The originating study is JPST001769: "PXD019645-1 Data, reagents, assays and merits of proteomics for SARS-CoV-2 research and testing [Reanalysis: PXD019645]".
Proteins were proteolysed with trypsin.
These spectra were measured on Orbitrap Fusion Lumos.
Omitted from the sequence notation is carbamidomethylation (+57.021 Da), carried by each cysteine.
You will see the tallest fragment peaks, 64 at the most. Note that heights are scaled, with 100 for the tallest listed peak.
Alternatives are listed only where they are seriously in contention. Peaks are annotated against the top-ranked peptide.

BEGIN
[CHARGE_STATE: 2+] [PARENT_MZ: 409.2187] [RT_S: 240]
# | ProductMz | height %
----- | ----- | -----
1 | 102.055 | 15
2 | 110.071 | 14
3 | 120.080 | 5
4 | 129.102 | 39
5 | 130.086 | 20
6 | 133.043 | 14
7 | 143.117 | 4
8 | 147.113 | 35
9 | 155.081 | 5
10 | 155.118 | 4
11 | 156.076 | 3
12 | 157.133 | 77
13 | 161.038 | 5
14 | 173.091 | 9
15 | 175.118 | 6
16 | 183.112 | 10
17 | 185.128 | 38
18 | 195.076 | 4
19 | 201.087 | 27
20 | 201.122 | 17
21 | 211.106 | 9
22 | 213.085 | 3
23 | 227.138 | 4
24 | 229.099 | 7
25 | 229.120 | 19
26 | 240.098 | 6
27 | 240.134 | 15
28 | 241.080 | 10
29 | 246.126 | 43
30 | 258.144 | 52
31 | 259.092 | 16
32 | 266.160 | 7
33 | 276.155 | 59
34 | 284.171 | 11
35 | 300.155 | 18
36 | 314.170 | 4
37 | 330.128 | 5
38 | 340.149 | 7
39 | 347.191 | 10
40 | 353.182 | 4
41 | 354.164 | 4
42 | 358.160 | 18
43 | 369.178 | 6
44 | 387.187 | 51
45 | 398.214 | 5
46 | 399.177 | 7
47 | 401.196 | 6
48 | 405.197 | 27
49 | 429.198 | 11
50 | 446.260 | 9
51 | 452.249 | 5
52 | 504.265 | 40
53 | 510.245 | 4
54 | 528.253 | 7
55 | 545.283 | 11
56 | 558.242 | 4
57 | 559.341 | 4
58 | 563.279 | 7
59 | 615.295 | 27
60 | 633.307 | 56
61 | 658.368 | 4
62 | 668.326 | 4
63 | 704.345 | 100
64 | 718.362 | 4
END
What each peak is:
102.055	immonium E
129.102	y1-H2O
130.086	y1-NH3
147.113	y1
157.133	a2
173.091	internal AE-CO
185.128	b2
201.087	internal AE
241.080	internal EE-H2O
258.144	y2-H2O
259.092	internal EE
276.155	y2
300.155	internal AEV
314.170	b3
340.149	internal EVE-H2O
358.160	internal EVE
387.187	y3-H2O
405.197	y3
429.198	internal AEVE
504.265	y4
615.295	y5-H2O
633.307	y5
704.345	y6
Top hit: LAEVEEK
Confidence: almost certain
Other contenders: -
Intensity explained: 70%; Cleavages seen: 6 of 6; Measured neutral mass: 816.423 Da; Residues the ladder does not order: none